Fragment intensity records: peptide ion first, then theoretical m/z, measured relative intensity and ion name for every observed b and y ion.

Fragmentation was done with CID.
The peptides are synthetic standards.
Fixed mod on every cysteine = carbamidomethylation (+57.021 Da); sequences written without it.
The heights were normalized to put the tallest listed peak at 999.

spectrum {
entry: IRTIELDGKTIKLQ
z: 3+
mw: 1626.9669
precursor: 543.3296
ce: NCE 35
   peak_mz        int        ion
--------------------------------
   186.124        104       b3²⁺
   251.173          8       y4²⁺
   260.160         82         y2
   270.192         32         b2
   301.697         27       y5²⁺
   307.187         11       b5²⁺
   363.729         11       b6²⁺
   365.745         33       y6²⁺
   371.240         32         b3
   388.255        127         y3
   394.255        663       y7²⁺
   421.243         18       b7²⁺
   449.753         10       b8²⁺
   451.769         91       y8²⁺
   484.324         83         b4
   501.340        305         y4
   508.311        375       y9²⁺
   513.801         54       b9²⁺
   564.325        139      b10²⁺
   572.832          9      y10²⁺
   602.387        598         y5
   613.367        444         b5
   620.867         77      b11²⁺
   629.374         49      y11²⁺
   679.898         67      y12²⁺
   684.914        208      b12²⁺
   726.451        185         b6
   730.482         29         y6
   741.456        591      b13²⁺
   787.504         43         y7
   841.478        999         b7
   898.499        151         b8
   902.531         29         y8
  1015.615          5         y9
  1026.594         56         b9
  1127.642          5        b10
  1144.657          1        y10
  1240.726         10        b11
  1257.741          1        y11
}

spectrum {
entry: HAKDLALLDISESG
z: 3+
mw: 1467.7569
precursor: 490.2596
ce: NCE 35
   peak_mz        int        ion
--------------------------------
   163.071        152         y2
   169.103          2       b3²⁺
   209.103          5         b2
   226.616          3       b4²⁺
   283.158         11       b5²⁺
   292.114         19         y3
   318.677         28       b6²⁺
   337.198          3         b3
   375.219        111       b7²⁺
   379.146         45         y4
   431.761        144       b8²⁺
   452.225         18         b4
   489.274         18       b9²⁺
   492.230          1         y5
   545.816        177      b10²⁺
   565.309         10         b5
   589.332        170      b11²⁺
   607.257         16         y6
   630.838          5      y12²⁺
   636.346         23         b6
   653.854        999      b12²⁺
   666.356          5      y13²⁺
   697.370        111      b13²⁺
   720.341          4         y7
   749.430          7         b7
   833.425          3         y8
   862.515          3         b8
   904.462          1         y9
   977.541          3         b9
}

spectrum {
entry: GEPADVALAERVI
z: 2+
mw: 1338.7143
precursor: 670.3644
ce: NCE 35
   peak_mz        int        ion
--------------------------------
   187.071          1         b2
   231.170         24         y2
   284.124         32         b3
   350.721          1       y6²⁺
   355.161         16         b4
   386.240          3       y7²⁺
   387.271         71         y3
   470.188         27         b5
   493.287          1       y9²⁺
   516.314        114         y4
   528.806          1      y10²⁺
   555.283        559      b11²⁺
   569.257        124         b6
   577.332        662      y11²⁺
   587.351        161         y5
   604.817        999      b12²⁺
   640.294         81         b7
   700.435        113         y6
   753.378        117         b8
   771.472        160         y7
   824.415         90         b9
   870.541         43         y8
   953.457         63        b10
   985.568         35         y9
  1056.605          7        y10
  1109.559        130        b11
  1153.658         33        y11
  1208.627         30        b12
}

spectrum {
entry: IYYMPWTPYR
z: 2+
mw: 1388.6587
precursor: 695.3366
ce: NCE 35
   peak_mz        int        ion
--------------------------------
   277.155        119         b2
   338.182          2         y2
   361.685          1       y5²⁺
   410.211         61       y6²⁺
   435.235        118         y3
   440.218        381         b3
   475.731         21       y7²⁺
   536.283         53         y4
   557.263         41       y8²⁺
   571.258        193         b4
   638.795         19       y9²⁺
   668.311         17         b5
   722.362         30         y5
   819.415        999         y6
   854.391         38         b6
   950.455        201         y7
   955.438         69         b7
  1052.491          1         b8
  1113.519        330         y8
  1215.554         10         b9
  1276.582          9         y9
}

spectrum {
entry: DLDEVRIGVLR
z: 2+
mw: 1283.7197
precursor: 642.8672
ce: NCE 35
   peak_mz        int        ion
--------------------------------
   229.118         15         b2
   279.192          1       y5²⁺
   288.203         14         y2
   344.145         24         b3
   357.243         13       y6²⁺
   364.682          1       b6²⁺
   387.271          9         y3
   406.777        343       y7²⁺
   421.224          5       b7²⁺
   444.293         76         y4
   449.735          2       b8²⁺
   471.298        510       y8²⁺
   473.188         23         b4
   499.269          5       b9²⁺
   528.812         64       y9²⁺
   555.811          6      b10²⁺
   557.377        115         y5
   572.256         10         b5
   585.354        999      y10²⁺
   713.478          5         y6
   728.357         40         b6
   812.547          4         y7
   841.441         16         b7
   898.463         13         b8
   941.589          2         y8
   997.531         63         b9
  1056.616          3         y9
  1110.615        102        b10
  1169.700          1        y10
}

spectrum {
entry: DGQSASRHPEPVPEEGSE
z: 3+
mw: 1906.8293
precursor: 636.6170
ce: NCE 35
   peak_mz        int        ion
--------------------------------
   235.092         46         y2
   292.114         48         y3
   301.114          4         b3
   351.662          5       b7²⁺
   388.146         14         b4
   420.191         33       b8²⁺
   421.157         99         y4
   459.183          7         b5
   468.718          9       b9²⁺
   533.239        102      b10²⁺
   546.215         26         b6
   550.199         25         y5
   581.765        156      b11²⁺
   603.767         62      y11²⁺
   631.300          3      b12²⁺
   647.252        190         y6
   679.826         16      b13²⁺
   702.317         20         b7
   725.334         23      y13²⁺
   744.347        668      b14²⁺
   746.320         26         y7
   804.368         19      y15²⁺
   808.869        877      b15²⁺
   837.379        592      b16²⁺
   839.375         77         b8
   843.373         26         y8
   868.398         17      y16²⁺
   880.895        999      b17²⁺
   936.428          4         b9
   972.416          4         y9
  1065.471         13        b10
  1069.468          2        y10
  1162.524          1        b11
  1261.592          2        b12
}